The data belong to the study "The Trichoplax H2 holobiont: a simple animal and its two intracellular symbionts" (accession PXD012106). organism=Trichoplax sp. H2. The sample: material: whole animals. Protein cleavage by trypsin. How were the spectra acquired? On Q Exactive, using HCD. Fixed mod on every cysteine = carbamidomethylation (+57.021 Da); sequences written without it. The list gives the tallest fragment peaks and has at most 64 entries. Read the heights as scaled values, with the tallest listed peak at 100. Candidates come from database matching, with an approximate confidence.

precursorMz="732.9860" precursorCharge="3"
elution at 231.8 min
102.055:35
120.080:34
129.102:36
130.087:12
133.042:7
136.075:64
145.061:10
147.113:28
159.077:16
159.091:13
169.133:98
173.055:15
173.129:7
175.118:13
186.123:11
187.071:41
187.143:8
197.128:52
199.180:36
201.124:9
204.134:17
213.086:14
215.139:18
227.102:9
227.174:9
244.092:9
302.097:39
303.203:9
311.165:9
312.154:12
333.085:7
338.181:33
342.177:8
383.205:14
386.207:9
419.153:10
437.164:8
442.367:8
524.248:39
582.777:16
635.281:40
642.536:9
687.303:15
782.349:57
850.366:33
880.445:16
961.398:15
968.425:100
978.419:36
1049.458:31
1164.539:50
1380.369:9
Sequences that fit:
#1 ADDYDQVQNVAQYYGEYR (almost certain, 99%)
Modifications: none
Chemical formula: C96H133N25O35
Calculated monoisotopic mass: 2195.9396 Da
Precursor error: -1.6 ppm
Matched intensity: 33%
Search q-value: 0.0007
Neutral mass: 2195.936 Da
Order not shown by the fragments: A1-D2, Y4-V10, G15-E16
Assigned peaks: {"imm(E)": 102.055, "imm(Y)": 136.075, "a2": 159.077, "y1": 175.118, "b2": 187.071, "b3": 302.097, "y2": 338.181, "int VQN": 342.177, "y4": 524.248, "y5": 687.303, "y6": 850.366, "y7-NH3": 961.398, "y7": 978.419, "y8": 1049.458}
Further peaks fit a co-eluting peptide: DGEPVWFGCDVGK (2+), giving y1 147.113, b2 173.055, y2 204.134, y3 303.203, y6 635.281, y7 782.349, y8 968.425, y10 1164.539